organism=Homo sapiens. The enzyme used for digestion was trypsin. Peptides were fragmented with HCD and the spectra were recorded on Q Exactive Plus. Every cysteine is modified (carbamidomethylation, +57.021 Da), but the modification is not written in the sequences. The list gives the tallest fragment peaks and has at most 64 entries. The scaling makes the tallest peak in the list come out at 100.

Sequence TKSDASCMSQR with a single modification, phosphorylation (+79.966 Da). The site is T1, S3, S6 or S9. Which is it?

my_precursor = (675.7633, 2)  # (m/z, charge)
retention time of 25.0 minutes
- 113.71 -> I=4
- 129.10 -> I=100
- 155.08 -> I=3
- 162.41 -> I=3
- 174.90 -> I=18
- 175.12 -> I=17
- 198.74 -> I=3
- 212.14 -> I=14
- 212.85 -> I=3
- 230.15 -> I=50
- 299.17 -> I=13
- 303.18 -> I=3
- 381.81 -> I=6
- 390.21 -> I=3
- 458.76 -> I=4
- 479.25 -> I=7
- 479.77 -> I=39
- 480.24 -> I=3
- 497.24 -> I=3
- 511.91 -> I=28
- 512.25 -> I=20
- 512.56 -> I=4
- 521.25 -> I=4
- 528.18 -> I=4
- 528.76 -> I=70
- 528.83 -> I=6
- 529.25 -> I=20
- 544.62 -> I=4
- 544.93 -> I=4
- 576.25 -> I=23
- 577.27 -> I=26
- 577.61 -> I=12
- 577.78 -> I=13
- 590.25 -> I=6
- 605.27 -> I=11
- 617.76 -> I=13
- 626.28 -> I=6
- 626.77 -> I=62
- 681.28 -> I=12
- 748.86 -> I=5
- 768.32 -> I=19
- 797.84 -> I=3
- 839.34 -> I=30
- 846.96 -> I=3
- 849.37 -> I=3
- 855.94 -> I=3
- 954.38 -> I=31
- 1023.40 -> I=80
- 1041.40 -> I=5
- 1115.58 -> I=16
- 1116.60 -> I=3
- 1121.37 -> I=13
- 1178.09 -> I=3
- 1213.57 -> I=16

Result: site S3, TKS(ph)DASCMSQR. The evidence from b2 at 230.15 and y9 at 1121.37 fits S3 and not T1. On the basis of y6 at 768.32, y7 at 839.34 and y8 at 954.38, the site that fits is S3, not S6. Localization to S3 is in line with y6 at 768.32, y7 at 839.34 and y8 at 954.38; localization to S9 is not.

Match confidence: 99%
Fragment annotation:
mz,ion
175.12,y1
212.14,b2-18
230.15,b2
299.17,b3-98
303.18,y2
390.21,y3
521.25,y4
576.25,y10-98^2
626.77,parent-98^2
681.28,y5
768.32,y6
839.34,y7
954.38,y8
1023.40,y9-98
1121.37,y9